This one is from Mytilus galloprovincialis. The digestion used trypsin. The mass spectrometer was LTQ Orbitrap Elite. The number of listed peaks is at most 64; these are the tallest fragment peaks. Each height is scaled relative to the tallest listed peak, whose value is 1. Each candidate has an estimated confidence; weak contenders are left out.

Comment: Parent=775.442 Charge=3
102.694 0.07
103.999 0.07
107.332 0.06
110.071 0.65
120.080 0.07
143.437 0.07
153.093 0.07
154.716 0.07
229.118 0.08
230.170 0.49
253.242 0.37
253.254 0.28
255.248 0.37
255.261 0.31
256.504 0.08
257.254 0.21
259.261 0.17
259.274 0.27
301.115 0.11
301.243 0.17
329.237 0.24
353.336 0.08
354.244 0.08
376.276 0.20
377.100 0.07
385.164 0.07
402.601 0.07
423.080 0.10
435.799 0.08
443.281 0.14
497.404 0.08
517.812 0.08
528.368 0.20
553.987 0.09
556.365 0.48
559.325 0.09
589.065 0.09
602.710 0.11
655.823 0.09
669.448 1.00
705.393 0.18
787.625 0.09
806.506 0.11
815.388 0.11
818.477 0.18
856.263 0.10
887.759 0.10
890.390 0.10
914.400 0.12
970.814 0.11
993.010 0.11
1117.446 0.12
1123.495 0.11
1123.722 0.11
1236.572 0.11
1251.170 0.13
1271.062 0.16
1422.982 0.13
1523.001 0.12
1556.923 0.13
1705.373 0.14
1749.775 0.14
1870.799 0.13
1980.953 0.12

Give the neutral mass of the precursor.
A neutral mass of 2323.304 Da follows from (m/z − 1.00728) × 3.

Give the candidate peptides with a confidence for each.
[TMT6plex]-VNILHLDEETLLEEAK[TMT6plex] - 0.99

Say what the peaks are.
[(110.071, "imm. H"), (230.170, "whole tag"), (301.243, "a1"), (329.237, "b1"), (376.276, "y1"), (443.281, "b2"), (517.812, "b7^2+"), (528.368, "a3"), (556.365, "b3"), (559.325, "y3-NH3"), (669.448, "b4"), (705.393, "y4"), (806.506, "b5"), (818.477, "y5")]

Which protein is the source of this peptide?
TraB domain-containing protein (MGAL_10B087120, A0A8B6BZW0), residues 146 to 161.

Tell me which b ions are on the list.
b1, b2, b3, b4, b5 and b7.

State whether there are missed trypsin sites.
Zero missed sites.